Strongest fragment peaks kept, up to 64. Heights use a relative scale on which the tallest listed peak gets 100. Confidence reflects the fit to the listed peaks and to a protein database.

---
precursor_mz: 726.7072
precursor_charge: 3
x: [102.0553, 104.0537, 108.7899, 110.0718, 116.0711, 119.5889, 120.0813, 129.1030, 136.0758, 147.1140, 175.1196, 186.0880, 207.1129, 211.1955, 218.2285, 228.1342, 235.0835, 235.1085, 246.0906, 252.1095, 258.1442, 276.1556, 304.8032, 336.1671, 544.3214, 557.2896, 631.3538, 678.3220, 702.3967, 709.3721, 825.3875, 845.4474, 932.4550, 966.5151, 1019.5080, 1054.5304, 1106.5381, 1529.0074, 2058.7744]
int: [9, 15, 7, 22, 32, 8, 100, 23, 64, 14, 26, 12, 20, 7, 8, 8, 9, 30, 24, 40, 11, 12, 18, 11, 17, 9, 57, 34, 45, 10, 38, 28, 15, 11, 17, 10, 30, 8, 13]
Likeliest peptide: YALATYYLLSSSE[+14.0157]ASANLAR
Reliability: 40%
Other contenders: none found
Ion assignments: immonium Y at 136.0758 | y6 at 631.3538 | y7 at 702.3967 | b2 at 235.1085 | y11 at 1106.5381 | y8 at 845.4474 | y1 at 175.1196 | a2 at 207.1129 | y5 at 544.3214 | y10 at 1019.5080

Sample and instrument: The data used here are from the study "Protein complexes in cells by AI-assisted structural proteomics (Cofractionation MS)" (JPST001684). Sample species: Bacillus subtilis subsp. subtilis str. 168. Proteolysis: trypsin. Tandem mass spectra were obtained on Q Exactive.